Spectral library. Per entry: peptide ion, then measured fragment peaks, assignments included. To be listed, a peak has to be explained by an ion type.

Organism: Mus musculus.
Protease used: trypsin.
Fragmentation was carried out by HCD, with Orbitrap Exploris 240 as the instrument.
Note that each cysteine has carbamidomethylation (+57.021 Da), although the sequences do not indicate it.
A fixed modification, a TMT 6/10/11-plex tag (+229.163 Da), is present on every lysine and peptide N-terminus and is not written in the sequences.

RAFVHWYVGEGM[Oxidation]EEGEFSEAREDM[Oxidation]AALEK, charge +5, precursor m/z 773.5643
110.07 10 immonium H
120.08 47 immonium F
136.07 9 immonium Y
159.09 20 immonium W
187.07 16 int GE
230.17 20 tag ion
244.09 12 int GEG
376.27 58 y1
420.75 46 b5++
487.30 9 y2-H2O
505.31 88 y2
511.26 18 b11+++
513.79 55 b6++
595.32 74 b7++
618.39 77 y3
644.85 50 b8++
657.85 12 y10-CH4SO++
673.36 27 b9++
675.44 9 a4
689.43 21 y4
689.85 10 y10++
703.43 14 b4
722.37 7 y11-CH4SO++
737.88 36 b10++
754.37 8 y11++
757.88 7 b11-NH3++
760.46 11 y5
765.89 32 y12-CH4SO++
766.39 100 b11++
797.89 24 y12++
812.49 7 a5
839.42 30 y13-CH4SO++
839.92 46 y13-CH4SO++ isotope
840.49 32 b5
843.50 11 y6-CH4SO
871.42 28 y13++
904.43 19 b13++
932.45 41 y15-CH4SO++
964.45 19 y15++
968.95 9 b14++
997.47 12 b15++
1026.56 8 b6
1061.99 14 b16++
1288.69 8 b8
Certainty: very high

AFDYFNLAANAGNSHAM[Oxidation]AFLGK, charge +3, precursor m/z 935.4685
110.07 52 immonium H
120.08 61 immonium F
136.07 21 immonium Y
230.17 75 tag ion
301.20 12 b1
376.27 48 y1
433.29 49 y2
546.37 28 y3
563.29 63 b3
693.44 32 y4
716.36 21 y12-NH3++
726.35 41 b4
764.47 31 y5
847.51 40 y6-CH4SO
873.42 31 b5
918.55 35 y7-CH4SO
987.46 100 b6
1072.54 15 a7
1100.54 21 b7
1171.58 38 b8
1242.62 23 b9
Certainty: very high

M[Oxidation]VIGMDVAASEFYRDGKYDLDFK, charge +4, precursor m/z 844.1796
120.08 7 immonium F
136.07 6 immonium Y
230.17 27 tag ion
304.09 3 int GMD
358.26 13 y1-H2O
376.27 13 y1
377.20 4 b1
412.27 8 b2-CH4SO
476.27 4 b2
523.34 30 y2
525.35 8 b3-CH4SO
582.37 7 b4-CH4SO
589.35 5 b3
638.36 5 y3
675.69 3 y12+++
722.40 11 y8++
751.44 19 y4
828.09 7 y17+++
828.18 41 p-CH4SO++++
828.43 100 p-CH4SO++++ isotope
875.09 3 b19+++
892.43 10 b6
927.50 5 b7-CH4SO
929.12 3 y20+++
929.46 6 y20+++ isotope
998.54 4 b8-CH4SO
999.84 3 y22+++
1112.55 3 y14-NH3++
1121.06 7 y14++
1156.59 5 y15++
1192.11 8 y16++
1299.15 3 y18++
1393.17 6 y20++
Certainty: very high